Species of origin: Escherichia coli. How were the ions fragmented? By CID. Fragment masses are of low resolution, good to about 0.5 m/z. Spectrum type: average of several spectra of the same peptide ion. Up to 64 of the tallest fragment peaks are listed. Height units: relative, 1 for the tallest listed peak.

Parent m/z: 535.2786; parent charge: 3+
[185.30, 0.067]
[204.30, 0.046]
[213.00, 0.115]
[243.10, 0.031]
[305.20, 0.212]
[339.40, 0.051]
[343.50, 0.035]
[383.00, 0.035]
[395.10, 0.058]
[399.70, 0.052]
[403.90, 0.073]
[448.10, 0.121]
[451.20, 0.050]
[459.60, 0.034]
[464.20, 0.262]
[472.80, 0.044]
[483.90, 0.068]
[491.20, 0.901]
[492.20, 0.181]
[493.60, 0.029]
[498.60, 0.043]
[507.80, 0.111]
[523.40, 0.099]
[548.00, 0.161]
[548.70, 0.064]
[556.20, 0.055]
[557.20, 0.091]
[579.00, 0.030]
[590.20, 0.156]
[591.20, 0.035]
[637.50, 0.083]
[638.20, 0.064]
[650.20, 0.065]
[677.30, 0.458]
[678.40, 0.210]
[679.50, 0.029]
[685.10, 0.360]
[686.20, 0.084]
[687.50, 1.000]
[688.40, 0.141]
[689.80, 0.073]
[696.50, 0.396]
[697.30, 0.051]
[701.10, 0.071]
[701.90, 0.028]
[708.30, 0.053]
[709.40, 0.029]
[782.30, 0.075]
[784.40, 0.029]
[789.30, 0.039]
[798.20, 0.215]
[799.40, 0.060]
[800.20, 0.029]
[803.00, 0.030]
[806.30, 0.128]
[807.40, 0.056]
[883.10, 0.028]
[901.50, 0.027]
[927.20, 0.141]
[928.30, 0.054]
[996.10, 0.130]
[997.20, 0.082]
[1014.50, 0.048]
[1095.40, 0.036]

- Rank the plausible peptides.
  VIVDEELESVWTGK - high

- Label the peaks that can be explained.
  m/z 305.20: y3
m/z 491.20: y4
m/z 590.20: y5
m/z 677.30: y6
m/z 806.30: y7
m/z 696.50: y12^2
m/z 213.00: b2
m/z 556.20: b5
m/z 685.10: b6
m/z 798.20: b7
m/z 399.70: b7^2
m/z 927.20: b8
m/z 464.20: b8^2
m/z 1014.50: b9
m/z 507.80: b9^2
m/z 557.20: b10^2
m/z 650.20: b11^2
m/z 687.50: y12-H2O^2
m/z 1095.40: b10-H2O
m/z 492.20: y4 iso1
m/z 591.20: y5 iso1
m/z 678.40: y6 iso1
m/z 686.20: b6 iso1
m/z 807.40: y7 iso1
m/z 928.30: b8 iso1

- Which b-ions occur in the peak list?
  b2, b5, b6, b7, b8, b9, b10 and b11.

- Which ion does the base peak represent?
  m/z 687.50 is y12-H2O^2: the last 12 residues (VDEELESVWTGK), charge 2+ after loss of water.